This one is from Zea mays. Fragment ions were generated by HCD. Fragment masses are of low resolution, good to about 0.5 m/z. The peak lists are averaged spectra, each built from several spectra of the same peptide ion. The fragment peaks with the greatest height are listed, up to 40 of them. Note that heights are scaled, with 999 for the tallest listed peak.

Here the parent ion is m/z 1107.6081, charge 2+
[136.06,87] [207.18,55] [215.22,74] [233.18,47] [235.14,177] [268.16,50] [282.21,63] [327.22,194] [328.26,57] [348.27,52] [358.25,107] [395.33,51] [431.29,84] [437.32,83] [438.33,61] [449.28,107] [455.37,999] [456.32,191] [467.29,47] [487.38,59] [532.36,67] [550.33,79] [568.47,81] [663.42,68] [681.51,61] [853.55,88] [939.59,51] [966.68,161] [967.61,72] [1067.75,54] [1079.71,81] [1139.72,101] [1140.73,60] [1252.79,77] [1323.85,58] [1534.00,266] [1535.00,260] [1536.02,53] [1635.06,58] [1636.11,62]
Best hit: YALTMTPLALSLEELLPPNK, very high, 99%
Mods: none
Backbone bonds with an ion: 13 of 19
Ions assigned:
y(4)+	455.37
y(14)+	1534.00
y(14)+ 13C	1535.00
y(4)+ 13C	456.32
b(2)+	235.14
b(4)+	449.28
y(3)+	358.25
y(10)+	1139.72
b(4)-H2O+	431.29
y(4)-H2O+	437.32
y(5)+	568.47
y(5)-H2O+	550.33
y(11)+	1252.79
b(6)-H2O+	663.42
y(15)+ 13C	1636.11
y(6)+	681.51
y(10)+ 13C	1140.73
y(15)+	1635.06
y(12)+	1323.85
a(2)+	207.18
b(3)+	348.27
y(8)+	939.59